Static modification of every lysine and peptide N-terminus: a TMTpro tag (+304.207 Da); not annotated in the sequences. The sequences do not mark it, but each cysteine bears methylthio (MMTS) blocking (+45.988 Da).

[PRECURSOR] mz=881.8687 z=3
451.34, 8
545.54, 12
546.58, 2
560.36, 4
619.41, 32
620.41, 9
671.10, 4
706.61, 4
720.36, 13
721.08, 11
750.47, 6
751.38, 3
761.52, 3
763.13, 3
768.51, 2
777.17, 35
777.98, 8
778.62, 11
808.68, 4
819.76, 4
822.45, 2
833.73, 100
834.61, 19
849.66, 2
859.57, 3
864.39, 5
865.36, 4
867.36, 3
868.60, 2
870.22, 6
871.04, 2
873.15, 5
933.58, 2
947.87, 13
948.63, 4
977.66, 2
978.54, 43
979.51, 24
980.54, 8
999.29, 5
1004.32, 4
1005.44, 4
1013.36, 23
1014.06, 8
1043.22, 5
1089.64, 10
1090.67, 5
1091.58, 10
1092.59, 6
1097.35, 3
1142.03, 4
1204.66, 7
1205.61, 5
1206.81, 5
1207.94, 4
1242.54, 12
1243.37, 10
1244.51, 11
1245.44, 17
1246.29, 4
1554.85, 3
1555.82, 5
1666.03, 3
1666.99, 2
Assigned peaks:
451.34,y1
619.41,y3
750.47,y4
978.54,y6
1091.58,y7
1204.66,y8
1554.85,y12
560.36,b3
1089.64,b5
545.54,b5^2
671.10,b8^2
720.36,b9^2
777.17,b10^2
1666.03,b11
833.73,b11^2
947.87,b13^2
1013.36,b14^2
1097.35,b16^2
864.39,y5-NH3
873.15,b12-H2O^2
620.41,y3 13C
751.38,y4 13C
979.51,y6 13C
1090.67,b5 13C
1092.59,y7 13C
1205.61,y8 13C
1666.99,b11 13C
Best candidate: GPTPKPPGVILPMMPAK
ID confidence: high, 99%
Molecular formula: C104[13C]21H210N22[15N]6O28S2
Theoretical neutral mass: 2642.5837 Da
Intensity explained: 65%
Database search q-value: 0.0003
Organism: Homo sapiens
Stretches of unproven order: G1-T3, P4-K5, P6-G8, P12-M13, P15-A16

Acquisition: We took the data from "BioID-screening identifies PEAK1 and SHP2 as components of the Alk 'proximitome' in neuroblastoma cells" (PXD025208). The analysed material came from Homo sapiens. Sample details: strain: neuroblastoma cell line expressing inducible ALK-BirA*; material: cells; extract: streptavidin pull-down of biotinylated proteins. Enzyme: trypsin. MS2 spectra: CID, acquired on Orbitrap Fusion Lumos. Fragment m/z values are accurate only to about 0.5.